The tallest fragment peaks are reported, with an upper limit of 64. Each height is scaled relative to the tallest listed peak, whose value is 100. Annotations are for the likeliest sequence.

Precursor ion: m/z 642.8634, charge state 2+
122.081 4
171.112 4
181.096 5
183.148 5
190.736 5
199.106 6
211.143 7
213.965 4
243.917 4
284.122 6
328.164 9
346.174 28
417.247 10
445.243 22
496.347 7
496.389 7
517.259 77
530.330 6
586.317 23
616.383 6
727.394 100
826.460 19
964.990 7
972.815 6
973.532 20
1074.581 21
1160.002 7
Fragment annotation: 517.259: y5; 727.394: y7 +PL; 826.460: y8 +V; 973.532: y9 +F; 1074.581: y10 +T; 586.317: y11++ +P; 211.143: b2 +IP; 183.148: a2; 171.112: int PT-CO; 181.096: int PT-H2O; 199.106: int PT; 284.122: int PAD; 328.164: int PTF-H2O; 346.174: int PTF; 445.243: int PTFV
Assignment: IPTFVPLPADSK 99%
Elemental formula: C61H97N13O17 | Precursor mass error: -0.2 ppm | Share of listed intensity explained: 83% | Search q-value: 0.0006 | Neutral mass: 1283.712 Da | Order taken from the database: P6-L7, P8-K12

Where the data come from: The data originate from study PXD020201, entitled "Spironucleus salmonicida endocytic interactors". Sample organism: Spironucleus salmonicida. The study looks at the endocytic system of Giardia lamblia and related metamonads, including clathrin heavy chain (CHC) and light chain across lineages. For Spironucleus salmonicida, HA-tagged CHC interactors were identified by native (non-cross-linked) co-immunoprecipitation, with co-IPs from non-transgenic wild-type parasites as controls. The protein sample was treated with trypsin for digestion. Note that the instrument was Orbitrap Fusion Lumos.